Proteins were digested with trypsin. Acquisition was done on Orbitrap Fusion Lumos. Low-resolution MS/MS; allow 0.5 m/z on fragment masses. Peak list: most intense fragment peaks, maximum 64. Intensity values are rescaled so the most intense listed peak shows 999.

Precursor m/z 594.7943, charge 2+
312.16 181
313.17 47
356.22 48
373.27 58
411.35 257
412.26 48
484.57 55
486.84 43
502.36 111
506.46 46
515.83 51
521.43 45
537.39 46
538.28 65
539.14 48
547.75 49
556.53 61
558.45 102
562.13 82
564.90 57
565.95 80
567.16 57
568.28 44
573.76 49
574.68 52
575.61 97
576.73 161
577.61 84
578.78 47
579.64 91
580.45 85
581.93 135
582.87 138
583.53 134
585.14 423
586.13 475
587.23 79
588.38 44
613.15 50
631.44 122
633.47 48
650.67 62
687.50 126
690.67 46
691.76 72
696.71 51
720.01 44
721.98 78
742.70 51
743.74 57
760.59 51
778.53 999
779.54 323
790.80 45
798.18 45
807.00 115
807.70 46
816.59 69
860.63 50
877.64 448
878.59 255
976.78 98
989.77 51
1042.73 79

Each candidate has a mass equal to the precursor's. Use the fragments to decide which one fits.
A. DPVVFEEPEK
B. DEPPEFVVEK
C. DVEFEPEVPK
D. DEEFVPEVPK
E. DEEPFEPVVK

Answer: A, DPVVFEEPEK. For the b and y ions, the match counts are 13 for A, 3 for B, 2 for C, 3 for D and 2 for E.

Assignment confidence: firm, 99%
Ion assignments:
373.27  y3 +PEK
502.36  y4 +E
631.44  y5 +E
778.53  y6 +F
877.64  y7 +V
976.78  y8 +V
537.39  y9(2+) +P
312.16  b3 +DPV
411.35  b4 +V
558.45  b5 +F
687.50  b6 +E
816.59  b7 +E
1042.73  b9 +PE
760.59  y6-H2O
860.63  y7-NH3
586.13  parent-H2O(2+)
412.26  b4 iso1
779.54  y6 iso1
878.59  y7 iso1